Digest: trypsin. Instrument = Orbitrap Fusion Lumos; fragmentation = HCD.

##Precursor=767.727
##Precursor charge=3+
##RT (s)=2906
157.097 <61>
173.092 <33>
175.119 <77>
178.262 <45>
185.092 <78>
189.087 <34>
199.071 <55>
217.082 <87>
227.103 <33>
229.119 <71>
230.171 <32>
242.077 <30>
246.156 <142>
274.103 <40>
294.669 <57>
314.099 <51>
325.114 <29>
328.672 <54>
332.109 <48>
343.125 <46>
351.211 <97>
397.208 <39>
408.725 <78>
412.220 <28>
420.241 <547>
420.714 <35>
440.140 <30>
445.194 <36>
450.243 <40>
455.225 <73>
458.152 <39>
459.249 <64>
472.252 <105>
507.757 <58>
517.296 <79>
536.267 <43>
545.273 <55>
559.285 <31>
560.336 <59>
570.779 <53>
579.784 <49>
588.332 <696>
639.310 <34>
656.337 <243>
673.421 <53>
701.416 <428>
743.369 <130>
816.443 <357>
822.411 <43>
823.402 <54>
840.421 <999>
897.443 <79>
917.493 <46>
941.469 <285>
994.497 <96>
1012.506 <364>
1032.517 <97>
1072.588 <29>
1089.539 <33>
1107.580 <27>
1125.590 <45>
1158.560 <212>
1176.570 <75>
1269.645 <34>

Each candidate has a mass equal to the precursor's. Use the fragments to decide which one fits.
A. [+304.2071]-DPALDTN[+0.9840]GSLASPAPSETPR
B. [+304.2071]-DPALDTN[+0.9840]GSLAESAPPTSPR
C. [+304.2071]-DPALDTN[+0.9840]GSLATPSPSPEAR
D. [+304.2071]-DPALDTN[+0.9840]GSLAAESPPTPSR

C; [+304.2071]-DPALDTN[+0.9840]GSLATPSPSPEAR. Matched b and y ions by option: 15 for A, 15 for B, 22 for C and 15 for D.

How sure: high, 99%
Assignments:
y1: 175.119
y2: 246.156
y4: 472.252
y5: 559.285
y6: 656.337
y6²⁺: 328.672
y7: 743.369
y8: 840.421
y8²⁺: 420.714
y9: 941.469
y10: 1012.506
y11: 1125.590
y13: 1269.645
b1: 420.241
b2: 517.296
b3: 588.332
b4: 701.416
b5: 816.443
b6: 917.493
b7: 1032.517
b8: 1089.539
b9: 1176.570
y4-NH3: 455.225
y6-NH3: 639.310
y8-H2O: 822.411
y8-NH3: 823.402
y10-H2O: 994.497
y11-H2O: 1107.580
b9-H2O: 1158.560
a3: 560.336
a4: 673.421
internal-PS-CO: 157.097
internal-AT: 173.092
internal-PS: 185.092
internal-DT-CO: 189.087
internal-DT-H2O: 199.071
internal-DT: 217.082
internal-PE: 227.103
internal-LD: 229.119
internal-TN[+0.9840]G: 274.103
internal-DTN[+0.9840]-H2O: 314.099
internal-DTN[+0.9840]: 332.109
internal-PALD: 397.208
internal-LDTN[+0.9840]: 445.194